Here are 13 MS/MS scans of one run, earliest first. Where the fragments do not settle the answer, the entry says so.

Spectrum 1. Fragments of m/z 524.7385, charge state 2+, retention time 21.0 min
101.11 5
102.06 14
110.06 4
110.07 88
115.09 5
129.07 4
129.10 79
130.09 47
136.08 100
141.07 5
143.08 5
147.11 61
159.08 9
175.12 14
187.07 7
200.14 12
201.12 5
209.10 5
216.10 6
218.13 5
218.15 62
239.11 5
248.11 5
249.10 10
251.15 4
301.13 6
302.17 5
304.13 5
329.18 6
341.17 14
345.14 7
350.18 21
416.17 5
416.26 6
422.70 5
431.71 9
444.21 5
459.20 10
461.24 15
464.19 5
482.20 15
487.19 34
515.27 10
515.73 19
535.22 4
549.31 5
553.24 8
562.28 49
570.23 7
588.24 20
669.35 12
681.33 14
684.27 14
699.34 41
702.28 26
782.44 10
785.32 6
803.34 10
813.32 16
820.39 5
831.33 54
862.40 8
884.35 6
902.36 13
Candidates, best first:
1) (+27.99)-GTYHTNEAK [fairly high, 90%]
Mass error: +0.3 ppm | Residues the ladder does not order: G1-T2
Explained peaks: 101.11 [Imm-K] | 102.06 [Imm-E] | 110.07 [Imm-H] | 129.10 [y1-H2O] | 130.09 [y1-NH3] | 136.08 [Imm-Y] | 147.11 [y1] | 159.08 [a2] | 187.07 [b2] | 200.14 [y2-H2O] | 201.12 [y2-NH3] | 216.10 [int(TN)] | 218.15 [y2] | 239.11 [int(HT)] | 301.13 [int(YH)] | 329.18 [y3-H2O] | 341.17 [y6-H2O^2] | 345.14 [int(TNE)] | 350.18 [y6^2] | 416.17 [b7^2] | 422.70 [y7-H2O^2] | 431.71 [y7^2] | 444.21 [y4-NH3] | 459.20 [a4] | 461.24 [y4] | 482.20 [int(HTNE)] | 487.19 [b4] | 515.73 [precursor-H2O^2] | 562.28 [y5] | 570.23 [b5-H2O] | 588.24 [b5] | 681.33 [y6-H2O] | 684.27 [b6-H2O] | 699.34 [y6] | 702.28 [b6] | 803.34 [a7] | 813.32 [b7-H2O] | 831.33 [b7] | 862.40 [y7] | 884.35 [b8-H2O] | 902.36 [b8]

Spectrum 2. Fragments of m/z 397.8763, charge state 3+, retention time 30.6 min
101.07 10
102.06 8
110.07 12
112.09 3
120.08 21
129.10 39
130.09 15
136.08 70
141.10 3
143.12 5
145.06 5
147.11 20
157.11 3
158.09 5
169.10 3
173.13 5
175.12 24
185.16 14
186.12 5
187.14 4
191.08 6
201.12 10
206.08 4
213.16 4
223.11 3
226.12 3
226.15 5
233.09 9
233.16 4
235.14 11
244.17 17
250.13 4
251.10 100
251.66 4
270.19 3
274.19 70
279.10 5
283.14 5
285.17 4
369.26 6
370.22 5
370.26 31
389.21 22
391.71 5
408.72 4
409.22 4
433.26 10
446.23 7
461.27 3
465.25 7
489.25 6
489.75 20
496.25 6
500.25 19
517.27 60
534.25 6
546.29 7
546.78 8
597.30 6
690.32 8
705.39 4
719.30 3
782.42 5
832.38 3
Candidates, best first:
1) VYFK(+57.02)DTHPK [medium, 70%]
Explained peaks: 110.07 [Imm-H] | 120.08 [Imm-F] | 129.10 [y1-H2O] | 130.09 [y1-NH3] | 136.08 [Imm-Y] | 147.11 [y1] | 226.15 [y2-H2O] | 235.14 [a2] | 244.17 [y2] | 391.71 [y6^2] | 465.25 [y7^2] | 546.78 [y8^2] | 597.30 [y5] | 782.42 [y6]

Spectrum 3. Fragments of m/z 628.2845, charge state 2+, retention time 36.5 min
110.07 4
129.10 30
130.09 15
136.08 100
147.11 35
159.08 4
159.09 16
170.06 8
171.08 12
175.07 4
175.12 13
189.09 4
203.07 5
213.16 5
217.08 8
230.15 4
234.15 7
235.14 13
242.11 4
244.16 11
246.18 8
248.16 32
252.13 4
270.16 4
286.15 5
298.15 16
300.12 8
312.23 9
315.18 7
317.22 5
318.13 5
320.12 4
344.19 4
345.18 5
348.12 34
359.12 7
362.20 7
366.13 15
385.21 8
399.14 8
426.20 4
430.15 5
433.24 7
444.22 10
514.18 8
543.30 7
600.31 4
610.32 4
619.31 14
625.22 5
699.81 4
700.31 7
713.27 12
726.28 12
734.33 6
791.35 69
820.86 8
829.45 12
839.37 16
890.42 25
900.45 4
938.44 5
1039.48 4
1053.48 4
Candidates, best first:
1) WKEVAQDC(+47.98)TK [fairly high, 85%]
Mass error: -0.5 ppm | Residues the ladder does not order: W1-K2, A5-Q6, D7-C8
Explained peaks: 129.10 [y1-H2O] | 130.09 [y1-NH3] | 147.11 [y1] | 159.09 [Imm-W] | 230.15 [y2-H2O] | 248.16 [y2] | 298.15 [b2-NH3] | 315.18 [b2] | 444.22 [b3] | 514.18 [y4] | 713.27 [y6]

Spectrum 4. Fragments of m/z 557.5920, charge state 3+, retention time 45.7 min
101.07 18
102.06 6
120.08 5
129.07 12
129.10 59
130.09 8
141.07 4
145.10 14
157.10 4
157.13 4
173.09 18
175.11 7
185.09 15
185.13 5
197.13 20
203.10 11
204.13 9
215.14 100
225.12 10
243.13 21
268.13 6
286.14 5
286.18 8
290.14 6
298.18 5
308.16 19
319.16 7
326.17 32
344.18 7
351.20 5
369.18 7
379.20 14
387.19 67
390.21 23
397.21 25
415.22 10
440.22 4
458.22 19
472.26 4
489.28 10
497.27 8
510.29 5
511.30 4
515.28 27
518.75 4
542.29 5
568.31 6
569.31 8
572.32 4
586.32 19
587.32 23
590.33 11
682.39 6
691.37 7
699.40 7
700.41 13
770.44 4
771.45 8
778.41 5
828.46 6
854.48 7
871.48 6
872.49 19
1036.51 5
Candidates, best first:
1) GAQC(+57.02)AFGATC(+57.02)TVKN(+0.98)GK [low, 50%]
Explained peaks: 101.07 [a2] | 120.08 [Imm-F] | 129.07 [b2] | 129.10 [y1-H2O] | 130.09 [y1-NH3] | 204.13 [y2] | 319.16 [y3] | 518.75 [y10^2] | 1036.51 [y10]

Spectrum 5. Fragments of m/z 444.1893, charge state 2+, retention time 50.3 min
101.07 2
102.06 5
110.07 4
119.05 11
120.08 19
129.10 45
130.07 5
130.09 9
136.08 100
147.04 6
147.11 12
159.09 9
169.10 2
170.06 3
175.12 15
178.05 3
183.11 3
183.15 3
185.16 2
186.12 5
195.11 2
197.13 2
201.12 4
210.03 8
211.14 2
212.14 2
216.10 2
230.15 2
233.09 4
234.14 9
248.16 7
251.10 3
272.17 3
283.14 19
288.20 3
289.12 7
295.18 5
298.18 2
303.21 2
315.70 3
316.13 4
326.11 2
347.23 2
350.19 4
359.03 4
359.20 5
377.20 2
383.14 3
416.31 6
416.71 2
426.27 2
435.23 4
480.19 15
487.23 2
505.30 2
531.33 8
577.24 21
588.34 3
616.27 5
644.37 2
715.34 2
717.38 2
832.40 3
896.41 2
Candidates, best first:
1) FYPPGC(+47.98)R [fairly high, 90%]
Mass error: -0.3 ppm | Residues the ladder does not order: F1-Y2
Explained peaks: 120.08 [Imm-F] | 136.08 [Imm-Y] | 175.12 [y1] | 195.11 [int(PP)] | 283.14 [a2] | 289.12 [y5^2] | 326.11 [y2] | 383.14 [y3] | 480.19 [y4] | 487.23 [b4-H2O] | 577.24 [y5]

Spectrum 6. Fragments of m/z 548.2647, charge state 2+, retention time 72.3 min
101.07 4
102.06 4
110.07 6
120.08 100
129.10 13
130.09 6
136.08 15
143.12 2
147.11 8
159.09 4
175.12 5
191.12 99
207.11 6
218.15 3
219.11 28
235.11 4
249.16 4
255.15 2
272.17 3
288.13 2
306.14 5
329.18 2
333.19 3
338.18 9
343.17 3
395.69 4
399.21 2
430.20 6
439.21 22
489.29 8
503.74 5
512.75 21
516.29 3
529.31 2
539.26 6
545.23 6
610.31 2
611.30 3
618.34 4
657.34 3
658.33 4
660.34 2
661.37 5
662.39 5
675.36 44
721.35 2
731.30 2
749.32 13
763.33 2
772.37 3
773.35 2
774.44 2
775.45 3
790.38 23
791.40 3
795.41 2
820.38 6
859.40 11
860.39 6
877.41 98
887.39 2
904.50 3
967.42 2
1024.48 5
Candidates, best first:
1) AFSDGERWK [high, 99%]
Mass error: +0.3 ppm | Residues the ladder does not order: none
Explained peaks: 102.06 [Imm-E] | 120.08 [Imm-F] | 129.10 [y1-H2O] | 130.09 [y1-NH3] | 147.11 [y1] | 159.09 [Imm-W] | 191.12 [a2] | 207.11 [int(FS-CO)] | 219.11 [b2] | 235.11 [int(FS)] | 288.13 [b3-H2O] | 306.14 [b3] | 333.19 [y2] | 338.18 [y5^2] | 343.17 [int(GER)] | 395.69 [y6^2] | 430.20 [y7-H2O^2] | 439.21 [y7^2] | 489.29 [y3] | 503.74 [y8-H2O^2] | 512.75 [y8^2] | 539.26 [precursor-H2O^2] | 618.34 [y4] | 657.34 [y5-H2O] | 658.33 [y5-NH3] | 675.36 [y5] | 763.33 [b7] | 772.37 [y6-H2O] | 773.35 [y6-NH3] | 790.38 [y6] | 859.40 [y7-H2O] | 860.39 [y7-NH3] | 877.41 [y7] | 1024.48 [y8]

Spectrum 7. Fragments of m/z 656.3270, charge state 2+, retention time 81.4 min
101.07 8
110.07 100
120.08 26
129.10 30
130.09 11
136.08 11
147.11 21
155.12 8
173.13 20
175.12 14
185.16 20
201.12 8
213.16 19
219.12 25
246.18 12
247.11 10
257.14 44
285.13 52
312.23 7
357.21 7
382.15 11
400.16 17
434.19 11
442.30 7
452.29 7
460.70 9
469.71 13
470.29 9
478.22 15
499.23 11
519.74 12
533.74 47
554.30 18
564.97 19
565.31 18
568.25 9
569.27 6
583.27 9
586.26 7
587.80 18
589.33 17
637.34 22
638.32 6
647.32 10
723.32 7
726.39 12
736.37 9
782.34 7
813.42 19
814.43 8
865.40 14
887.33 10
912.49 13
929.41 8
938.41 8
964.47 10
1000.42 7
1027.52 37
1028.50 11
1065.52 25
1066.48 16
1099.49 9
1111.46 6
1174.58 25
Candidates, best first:
1) HFDVSHGSAQVK [high, 99%]
Mass error: +2.1 ppm | Residues the ladder does not order: G7-S8
Explained peaks: 101.07 [Imm-Q] | 110.07 [Imm-H] | 120.08 [Imm-F] | 129.10 [y1-H2O] | 130.09 [y1-NH3] | 147.11 [y1] | 246.18 [y2] | 257.14 [a2] | 285.13 [b2] | 357.21 [y3-NH3] | 382.15 [b3-H2O] | 400.16 [b3] | 434.19 [b8^2] | 460.70 [b9-H2O^2] | 469.71 [b9^2] | 499.23 [b4] | 533.74 [b10^2] | 568.25 [b5-H2O] | 583.27 [b11^2] | 586.26 [b5] | 587.80 [y11^2] | 589.33 [y6] | 647.32 [precursor-H2O^2] | 723.32 [b6] | 726.39 [y7] | 813.42 [y8] | 912.49 [y9] | 938.41 [b9] | 1027.52 [y10] | 1174.58 [y11]

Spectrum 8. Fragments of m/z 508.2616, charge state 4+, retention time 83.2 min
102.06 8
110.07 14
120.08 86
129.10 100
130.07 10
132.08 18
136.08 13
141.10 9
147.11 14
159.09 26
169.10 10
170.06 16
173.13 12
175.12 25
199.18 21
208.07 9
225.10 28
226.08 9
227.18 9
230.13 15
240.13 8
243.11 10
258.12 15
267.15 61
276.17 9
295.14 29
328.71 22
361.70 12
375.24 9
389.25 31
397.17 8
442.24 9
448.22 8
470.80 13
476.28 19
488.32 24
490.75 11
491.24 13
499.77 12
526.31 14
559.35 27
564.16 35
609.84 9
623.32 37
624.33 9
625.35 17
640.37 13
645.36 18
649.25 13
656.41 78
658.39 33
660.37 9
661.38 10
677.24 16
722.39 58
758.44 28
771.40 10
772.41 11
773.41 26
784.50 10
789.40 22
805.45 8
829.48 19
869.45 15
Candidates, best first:
1) SHAEDLGNLEGVKPAVLTR with an aluminium ion in place of three protons (+23.958 Da) (unlocalised) [fairly high, 90%]
Explained peaks: 102.06 [Imm-E] | 110.07 [Imm-H] | 175.12 [y1] | 225.10 [b2] | 276.17 [y2] | 328.71 [y6^2] | 389.25 [y3] | 470.80 [y9^2] | 488.32 [y4] | 526.31 [y10-H2O^2] | 564.16 [b5] | 640.37 [y12-NH3^2] | 649.25 [a6] | 656.41 [y6] | 677.24 [b6] | 784.50 [y7]

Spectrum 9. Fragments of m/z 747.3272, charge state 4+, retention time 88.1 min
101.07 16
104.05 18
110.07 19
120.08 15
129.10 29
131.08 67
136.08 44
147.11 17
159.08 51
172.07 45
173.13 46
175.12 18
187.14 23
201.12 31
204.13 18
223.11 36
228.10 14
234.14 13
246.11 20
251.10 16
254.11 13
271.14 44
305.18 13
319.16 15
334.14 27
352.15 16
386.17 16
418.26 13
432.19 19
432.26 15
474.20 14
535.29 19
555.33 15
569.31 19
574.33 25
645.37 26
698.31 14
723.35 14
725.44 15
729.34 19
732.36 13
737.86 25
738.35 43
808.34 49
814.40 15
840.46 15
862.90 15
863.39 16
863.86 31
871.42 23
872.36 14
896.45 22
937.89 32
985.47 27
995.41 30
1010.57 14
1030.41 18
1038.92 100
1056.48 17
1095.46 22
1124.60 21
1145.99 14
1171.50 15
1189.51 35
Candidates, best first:
1) SASYTVSTISDMQGYSHDC(+57.02)PTEHLN(+0.98)GK [high, 98%]
Mass error: +1.3 ppm | Residues the ladder does not order: S1-A2, Y4-V6, M12-Q13, G14-Y15, S16-H17, P20-E22, H23-L24
Explained peaks: 101.07 [Imm-Q] | 104.05 [Imm-M] | 110.07 [Imm-H] | 129.10 [y1-H2O] | 131.08 [a2] | 136.08 [Imm-Y] | 147.11 [y1] | 159.08 [b2] | 173.13 [int(TV-CO)] | 201.12 [int(TV)] | 204.13 [y2] | 223.11 [int(SY-CO)] | 228.10 [b3-H2O] | 246.11 [b3] | 251.10 [int(SY)] | 319.16 [y3] | 334.14 [int(SYT-H2O)] | 352.15 [int(SYT)] | 569.31 [y5] | 698.31 [y12^2] | 808.34 [y14^2] | 863.86 [y15-NH3^2] | 896.45 [y8] | 937.89 [y16^2] | 995.41 [y17^2] | 1030.41 [y18-NH3^2] | 1038.92 [y18^2] | 1056.48 [y9] | 1095.46 [y19^2] | 1145.99 [y20^2] | 1171.50 [y10] | 1189.51 [y21^2]

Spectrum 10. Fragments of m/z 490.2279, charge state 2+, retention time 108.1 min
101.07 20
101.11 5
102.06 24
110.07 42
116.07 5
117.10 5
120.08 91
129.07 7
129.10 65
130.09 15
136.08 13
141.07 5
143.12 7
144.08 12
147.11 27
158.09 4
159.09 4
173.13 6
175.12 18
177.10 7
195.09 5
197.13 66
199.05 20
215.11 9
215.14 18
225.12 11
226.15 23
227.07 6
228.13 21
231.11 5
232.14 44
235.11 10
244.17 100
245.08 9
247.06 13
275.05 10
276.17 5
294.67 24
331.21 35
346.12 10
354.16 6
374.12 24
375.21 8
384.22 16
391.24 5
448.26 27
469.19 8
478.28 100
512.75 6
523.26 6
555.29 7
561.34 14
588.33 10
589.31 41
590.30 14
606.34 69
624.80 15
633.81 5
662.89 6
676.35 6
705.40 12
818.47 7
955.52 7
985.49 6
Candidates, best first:
1) C(+39.99)MVQFVGR [medium, 75%]
Explained peaks: 101.07 [Imm-Q] | 120.08 [Imm-F] | 158.09 [y1-NH3] | 175.12 [y1] | 215.11 [y2-NH3] | 232.14 [y2] | 247.06 [a2] | 275.05 [b2] | 331.21 [y3] | 346.12 [a3] | 374.12 [b3] | 478.28 [y4] | 589.31 [y5-NH3] | 606.34 [y5] | 705.40 [y6]

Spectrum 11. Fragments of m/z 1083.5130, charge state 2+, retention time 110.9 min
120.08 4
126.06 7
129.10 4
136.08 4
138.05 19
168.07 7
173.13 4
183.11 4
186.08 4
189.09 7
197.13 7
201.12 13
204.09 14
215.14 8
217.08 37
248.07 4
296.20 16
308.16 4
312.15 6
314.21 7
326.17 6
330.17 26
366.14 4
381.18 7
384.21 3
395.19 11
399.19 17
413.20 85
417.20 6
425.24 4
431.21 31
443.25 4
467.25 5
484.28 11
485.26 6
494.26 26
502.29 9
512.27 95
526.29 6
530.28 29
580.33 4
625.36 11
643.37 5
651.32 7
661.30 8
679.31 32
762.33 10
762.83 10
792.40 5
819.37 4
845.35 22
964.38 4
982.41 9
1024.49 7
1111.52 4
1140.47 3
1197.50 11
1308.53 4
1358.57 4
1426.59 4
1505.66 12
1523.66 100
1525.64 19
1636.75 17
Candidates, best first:
1) SELTVIPTQGGTHPTFSC(+57.02)SF [high, 99%]
Mass error: +0.7 ppm | Residues the ladder does not order: S1-E2, T8-Q9, G11-T12, P14-F20
Explained peaks: 120.08 [Imm-F] | 173.13 [int(TV-CO)] | 183.11 [int(TV-H2O)] | 189.09 [a2] | 197.13 [int(LT-H2O)] | 201.12 [int(TV)] | 215.14 [int(LT)] | 217.08 [b2] | 248.07 [int(SC(+57.02))] | 296.20 [int(LTV-H2O)] | 312.15 [b3-H2O] | 314.21 [int(LTV)] | 330.17 [b3] | 413.20 [b4-H2O] | 431.21 [b4] | 443.25 [int(ELTV)] | 502.29 [a5] | 512.27 [b5-H2O] | 530.28 [b5] | 625.36 [b6-H2O] | 762.33 [y14^2] | 762.83 [y14^2 iso1] | 845.35 [y7] | 982.41 [y8] | 1140.47 [y10] | 1197.50 [y11] | 1308.53 [y12-NH3] | 1426.59 [y13] | 1505.66 [y14-H2O] | 1523.66 [y14] | 1636.75 [y15]

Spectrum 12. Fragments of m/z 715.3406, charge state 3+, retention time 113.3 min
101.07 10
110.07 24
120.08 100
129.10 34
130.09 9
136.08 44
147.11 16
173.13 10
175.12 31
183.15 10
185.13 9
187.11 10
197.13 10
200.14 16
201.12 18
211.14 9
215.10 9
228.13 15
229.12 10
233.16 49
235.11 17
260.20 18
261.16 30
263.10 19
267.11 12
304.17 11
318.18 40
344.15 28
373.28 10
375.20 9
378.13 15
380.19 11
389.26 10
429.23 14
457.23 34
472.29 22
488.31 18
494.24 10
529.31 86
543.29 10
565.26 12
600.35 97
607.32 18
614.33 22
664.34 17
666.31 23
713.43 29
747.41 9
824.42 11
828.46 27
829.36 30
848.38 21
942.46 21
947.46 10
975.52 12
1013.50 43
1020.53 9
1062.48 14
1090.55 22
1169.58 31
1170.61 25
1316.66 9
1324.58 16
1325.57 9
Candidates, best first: no reliable match

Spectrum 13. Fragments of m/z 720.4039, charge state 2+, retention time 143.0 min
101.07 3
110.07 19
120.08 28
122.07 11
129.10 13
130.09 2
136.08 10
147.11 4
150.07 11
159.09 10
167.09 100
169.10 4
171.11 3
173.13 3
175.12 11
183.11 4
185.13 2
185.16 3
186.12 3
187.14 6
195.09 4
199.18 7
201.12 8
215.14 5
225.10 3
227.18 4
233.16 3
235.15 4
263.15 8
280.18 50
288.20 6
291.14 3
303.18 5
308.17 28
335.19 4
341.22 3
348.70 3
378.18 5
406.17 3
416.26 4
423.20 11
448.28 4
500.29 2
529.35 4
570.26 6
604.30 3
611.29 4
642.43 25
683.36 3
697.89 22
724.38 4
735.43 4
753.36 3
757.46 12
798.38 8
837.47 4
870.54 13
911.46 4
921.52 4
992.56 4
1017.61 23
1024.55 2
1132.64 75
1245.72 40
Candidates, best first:
1) H(+57.02)LDFLDILLGAR [medium, 75%]
2) (+57.02)-HLDFLDILLGAR [very low, 15%]
Explained peaks for the first candidate: 110.07 [Imm-H] | 120.08 [Imm-F] | 167.09 [a1] | 171.11 [int(LG)] | 175.12 [y1] | 199.18 [int(IL-CO)] | 227.18 [int(IL)] | 280.18 [a2] | 303.18 [y3] | 308.17 [b2] | 416.26 [y4] | 423.20 [b3] | 529.35 [y5] | 570.26 [b4] | 642.43 [y6] | 683.36 [b5] | 757.46 [y7] | 798.38 [b6] | 870.54 [y8] | 911.46 [b7] | 1017.61 [y9] | 1024.55 [b8] | 1132.64 [y10] | 1245.72 [y11]

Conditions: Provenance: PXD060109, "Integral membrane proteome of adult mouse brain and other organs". Derived from Mus musculus. Sample conditions: genotype: wild type; material: lung; extract: integral membrane fraction (carbonate-extracted); time: adult. Digested with trypsin.